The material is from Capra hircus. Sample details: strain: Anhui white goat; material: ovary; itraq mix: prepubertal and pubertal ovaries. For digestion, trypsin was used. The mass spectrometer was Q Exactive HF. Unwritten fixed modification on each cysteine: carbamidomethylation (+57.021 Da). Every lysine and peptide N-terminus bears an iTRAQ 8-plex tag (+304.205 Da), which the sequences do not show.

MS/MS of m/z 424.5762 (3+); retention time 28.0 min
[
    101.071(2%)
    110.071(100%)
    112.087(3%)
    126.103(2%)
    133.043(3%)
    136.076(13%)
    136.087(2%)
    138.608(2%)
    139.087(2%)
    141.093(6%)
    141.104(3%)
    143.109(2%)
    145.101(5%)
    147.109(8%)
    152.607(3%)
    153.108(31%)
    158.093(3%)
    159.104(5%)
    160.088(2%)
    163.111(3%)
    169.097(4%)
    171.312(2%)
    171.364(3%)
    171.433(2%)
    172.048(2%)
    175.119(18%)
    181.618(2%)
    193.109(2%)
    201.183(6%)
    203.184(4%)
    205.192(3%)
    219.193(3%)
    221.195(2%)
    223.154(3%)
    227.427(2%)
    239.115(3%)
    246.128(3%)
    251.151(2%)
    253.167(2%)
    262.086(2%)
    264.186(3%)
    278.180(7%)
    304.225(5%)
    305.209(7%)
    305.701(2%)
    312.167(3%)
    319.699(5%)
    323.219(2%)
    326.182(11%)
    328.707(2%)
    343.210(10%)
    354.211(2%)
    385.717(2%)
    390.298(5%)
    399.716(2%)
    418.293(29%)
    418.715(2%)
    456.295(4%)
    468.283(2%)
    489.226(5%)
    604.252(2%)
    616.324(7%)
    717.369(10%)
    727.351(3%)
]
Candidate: LHTCLPAR
Reliability: 98%
Runners-up: -
Mods: only the fixed ones
Elemental formula: C48[13C]7H94N17[15N]O14S
Theoretical neutral mass: 1270.7123 Da
Error: -4.3 ppm
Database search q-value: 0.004
Organism: Capra hircus
Order not shown by the fragments: P6-A7
Peaks accounted for:
imm. H 110.071
imm. R-NH3 112.087
imm. C(cam) 133.043
y1-NH3+ 158.093
PA internal 169.097
y1+ 175.119
HT internal 239.115
TC internal 262.086
b2++ 278.180
b3-H2O++ 319.699
y3-NH3+ 326.182
b3++ 328.707
y3+ 343.210
a1+ 390.298
b4-H2O++ 399.716
b1+ 418.293
y7-H2O++ 418.715
y4+ 456.295
y5+ 616.324
y6+ 717.369